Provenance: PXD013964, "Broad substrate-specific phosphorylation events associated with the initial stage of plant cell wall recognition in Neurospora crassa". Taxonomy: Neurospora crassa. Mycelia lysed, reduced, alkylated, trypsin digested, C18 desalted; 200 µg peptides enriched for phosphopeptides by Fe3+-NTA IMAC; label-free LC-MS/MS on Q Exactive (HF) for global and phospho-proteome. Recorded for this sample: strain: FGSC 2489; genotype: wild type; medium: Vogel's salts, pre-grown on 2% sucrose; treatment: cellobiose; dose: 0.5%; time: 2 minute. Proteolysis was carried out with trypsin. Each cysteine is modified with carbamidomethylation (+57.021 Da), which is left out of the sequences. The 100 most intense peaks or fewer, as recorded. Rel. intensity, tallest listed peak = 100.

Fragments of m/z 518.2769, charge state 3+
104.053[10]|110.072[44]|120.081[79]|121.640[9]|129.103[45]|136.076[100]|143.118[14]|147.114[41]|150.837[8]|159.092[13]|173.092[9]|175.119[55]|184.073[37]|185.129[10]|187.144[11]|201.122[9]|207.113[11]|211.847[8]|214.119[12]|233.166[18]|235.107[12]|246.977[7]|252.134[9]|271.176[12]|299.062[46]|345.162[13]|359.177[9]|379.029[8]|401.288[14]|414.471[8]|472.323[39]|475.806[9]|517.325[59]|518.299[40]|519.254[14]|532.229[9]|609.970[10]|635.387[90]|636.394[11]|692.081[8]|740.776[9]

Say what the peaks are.
175.12 [y1 +R] | 401.29 [y3 +IL] | 472.32 [y4 +A] | 635.39 [y5 +Y] | 214.12 [b2 +VN] | 345.16 [b3 +M] | 271.18 [y2-NH3] | 185.13 [internal AI] | 207.11 [internal YA-CO] | 235.11 [internal YA] | 359.18 [internal NML] | 104.05 [immonium M] | 136.08 [immonium Y] | 636.39 [y5 isotope]

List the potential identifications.
VNMLESMIYAILR (secure, 99%)

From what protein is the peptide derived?
SAP domain-containing protein (NCU03338, V5INA1), residues 244 to 256.

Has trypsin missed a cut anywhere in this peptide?
It has none.

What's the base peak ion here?
The signal at m/z 136.076 corresponds to immonium Y, namely the immonium ion of tyrosine.